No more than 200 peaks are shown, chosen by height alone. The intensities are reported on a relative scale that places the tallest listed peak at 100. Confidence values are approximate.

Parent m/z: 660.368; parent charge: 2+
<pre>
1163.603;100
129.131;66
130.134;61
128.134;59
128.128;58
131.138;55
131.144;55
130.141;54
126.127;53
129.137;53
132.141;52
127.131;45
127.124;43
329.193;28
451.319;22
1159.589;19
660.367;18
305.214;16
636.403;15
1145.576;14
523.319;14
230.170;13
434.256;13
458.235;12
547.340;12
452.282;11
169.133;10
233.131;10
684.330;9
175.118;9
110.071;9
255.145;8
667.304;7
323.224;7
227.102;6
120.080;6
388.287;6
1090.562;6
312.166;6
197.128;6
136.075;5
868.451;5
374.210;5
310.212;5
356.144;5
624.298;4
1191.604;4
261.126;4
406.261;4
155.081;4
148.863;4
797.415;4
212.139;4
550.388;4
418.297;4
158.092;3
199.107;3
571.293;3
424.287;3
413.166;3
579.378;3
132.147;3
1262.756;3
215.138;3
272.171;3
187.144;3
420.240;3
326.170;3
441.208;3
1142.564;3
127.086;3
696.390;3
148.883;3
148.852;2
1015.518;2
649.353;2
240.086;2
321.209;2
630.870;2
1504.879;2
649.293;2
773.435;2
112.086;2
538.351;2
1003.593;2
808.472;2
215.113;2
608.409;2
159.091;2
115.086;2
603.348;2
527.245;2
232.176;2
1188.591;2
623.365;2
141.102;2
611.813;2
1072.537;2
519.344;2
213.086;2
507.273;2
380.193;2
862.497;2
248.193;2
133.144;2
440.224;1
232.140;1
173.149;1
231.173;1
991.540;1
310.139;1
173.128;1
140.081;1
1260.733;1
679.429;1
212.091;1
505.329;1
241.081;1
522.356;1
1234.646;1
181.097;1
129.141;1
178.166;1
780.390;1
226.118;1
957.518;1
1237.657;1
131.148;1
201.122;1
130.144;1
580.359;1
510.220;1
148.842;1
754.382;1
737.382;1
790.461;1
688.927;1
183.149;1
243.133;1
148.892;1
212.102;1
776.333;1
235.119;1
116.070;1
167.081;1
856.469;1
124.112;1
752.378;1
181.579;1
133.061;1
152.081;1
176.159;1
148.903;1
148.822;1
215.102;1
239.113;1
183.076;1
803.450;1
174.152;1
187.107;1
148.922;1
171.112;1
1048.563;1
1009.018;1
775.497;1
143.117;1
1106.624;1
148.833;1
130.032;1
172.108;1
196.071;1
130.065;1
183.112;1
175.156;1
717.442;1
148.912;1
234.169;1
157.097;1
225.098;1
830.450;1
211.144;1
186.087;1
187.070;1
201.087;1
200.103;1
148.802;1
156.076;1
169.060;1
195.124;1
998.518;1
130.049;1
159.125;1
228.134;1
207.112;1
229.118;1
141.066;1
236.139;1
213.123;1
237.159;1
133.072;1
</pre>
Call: [TMTpro]-FALPEEGPR
Probability correct: 99%
Other possibilities: none close
Chemical formula: C54[13C]7H95N13[15N]2O17 | Monoisotopic mass: 1318.7206 Da | Share of listed intensity explained: 65% | Cleavages seen: 7 of 8 | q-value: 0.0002 | From protein: Next to BRCA1 gene 1 protein (Nbr1, P97432) | Residues: 704-712 | Order not fixed by the main ion series: P4-E5
Ion assignments: immonium R-NH3 = 112.086, immonium F = 120.080, tag reporter = 126.127, tag reporter = 127.124, tag reporter = 127.131, tag reporter = 128.128, tag reporter = 128.134, tag reporter = 129.131, tag reporter = 129.137, tag reporter = 129.141, tag reporter = 130.134, tag reporter = 130.141, tag reporter = 130.144, tag reporter = 131.138, tag reporter = 131.144, tag reporter = 131.148, tag reporter = 132.141, tag reporter = 132.147, tag reporter = 133.144, y1-NH3 = 158.092, y1 = 175.118, y2-NH3 = 255.145, y2 = 272.171, whole tag = 305.214, y3-NH3 = 312.166, y3 = 329.193, int PEE = 356.144, int PEEG = 413.166, a1 = 424.287, y4-H2O = 440.224, y4-NH3 = 441.208, b1 = 452.282, y4 = 458.235, int PEEGP = 510.220, b2 = 523.319, a3 = 608.409, b3 = 636.403, precursor²⁺ = 660.367, y6-NH3 = 667.304, y6 = 684.330, y7-NH3 = 780.390, y7 = 797.415, b5 = 862.497, y8 = 868.451, b6 = 991.540, b7 = 1048.563

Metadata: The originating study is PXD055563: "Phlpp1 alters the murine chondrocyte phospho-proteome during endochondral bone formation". Organism(s): Mus musculus. Conditions of this sample: material: chondrocytes; extract: total protein (unenriched); fraction: 03. Protein cleavage by trypsin. Analysis was carried out on Orbitrap Fusion Lumos.